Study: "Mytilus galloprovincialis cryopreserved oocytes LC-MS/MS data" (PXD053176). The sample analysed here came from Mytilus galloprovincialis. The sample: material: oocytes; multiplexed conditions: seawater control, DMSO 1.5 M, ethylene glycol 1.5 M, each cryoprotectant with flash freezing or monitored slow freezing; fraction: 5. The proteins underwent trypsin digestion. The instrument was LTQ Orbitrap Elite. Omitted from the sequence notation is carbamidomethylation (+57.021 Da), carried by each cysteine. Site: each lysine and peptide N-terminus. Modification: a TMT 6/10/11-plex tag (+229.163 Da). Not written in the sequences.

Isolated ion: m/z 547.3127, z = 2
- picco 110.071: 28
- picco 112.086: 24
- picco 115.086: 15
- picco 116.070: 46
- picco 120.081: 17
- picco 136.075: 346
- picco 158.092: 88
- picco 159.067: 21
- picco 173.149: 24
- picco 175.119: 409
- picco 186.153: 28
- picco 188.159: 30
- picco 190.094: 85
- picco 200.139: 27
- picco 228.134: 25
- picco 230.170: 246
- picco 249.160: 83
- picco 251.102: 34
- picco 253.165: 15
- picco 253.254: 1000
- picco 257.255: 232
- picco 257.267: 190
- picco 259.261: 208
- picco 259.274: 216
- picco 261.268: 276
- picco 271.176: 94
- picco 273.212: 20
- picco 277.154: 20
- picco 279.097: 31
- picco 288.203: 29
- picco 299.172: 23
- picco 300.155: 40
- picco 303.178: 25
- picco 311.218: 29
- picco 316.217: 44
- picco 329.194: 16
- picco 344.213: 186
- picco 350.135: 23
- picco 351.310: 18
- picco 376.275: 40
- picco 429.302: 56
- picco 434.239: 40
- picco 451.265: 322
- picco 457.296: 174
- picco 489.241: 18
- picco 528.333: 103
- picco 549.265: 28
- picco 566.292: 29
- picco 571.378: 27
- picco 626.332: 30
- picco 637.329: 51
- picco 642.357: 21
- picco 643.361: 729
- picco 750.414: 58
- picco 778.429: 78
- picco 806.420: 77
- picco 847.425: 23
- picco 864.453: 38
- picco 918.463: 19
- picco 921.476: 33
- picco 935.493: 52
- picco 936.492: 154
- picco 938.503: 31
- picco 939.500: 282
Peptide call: NLADYLR
Assignment confidence: 98%
Close rivals: -
Calculated mass: 1092.6130 Da; Error: -2.0 ppm; Share of listed intensity explained: 51%; Residues whose order the peaks leave open: none
Ion assignments: 112.086 Imm-R-17; 136.075 Imm-Y; 158.092 y1-17; 175.119 y1; 230.170 cleaved tag; 249.160 int YL-28; 251.102 int DY-28; 271.176 y2-17; 277.154 int YL; 279.097 int DY; 288.203 y2; 300.155 int LAD; 316.217 a1; 344.213 b1; 350.135 int ADY; 429.302 a2; 434.239 y3-17; 451.265 y3; 457.296 b2; 528.333 b3; 549.265 y4-17; 566.292 y4; 626.332 b4-17; 637.329 y5; 643.361 b4; 750.414 y6; 778.429 a5; 806.420 b5